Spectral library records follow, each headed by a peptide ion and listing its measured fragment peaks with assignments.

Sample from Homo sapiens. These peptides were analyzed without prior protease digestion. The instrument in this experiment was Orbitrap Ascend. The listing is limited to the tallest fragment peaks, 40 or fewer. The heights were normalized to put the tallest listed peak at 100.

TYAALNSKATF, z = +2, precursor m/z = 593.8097
110.071  4
120.081  41 [immonium F]
129.102  10
136.076  26 [immonium Y]
157.134  18
165.055  12
166.086  6 [y1]
182.081  22
221.085  4
233.165  17
237.123  63 [a2]
265.119  12 [b2]
285.009  6
329.150  8
336.156  8 [b3]
355.070  25
407.194  4 [b4]
489.236  5
553.301  4 [y5]
559.248  7
584.813  4
585.332  5
656.372  5
667.340  8 [y6]
674.272  7
757.423  5
780.424  11 [y7]
821.346  4
851.465  11 [y8]
858.396  73
887.390  11
920.488  5 [b9]
922.500  13 [y9]
923.436  4
925.429  14
984.406  7
1002.418  59
1005.465  46
1072.566  6
1185.650  100
Match confidence: almost certain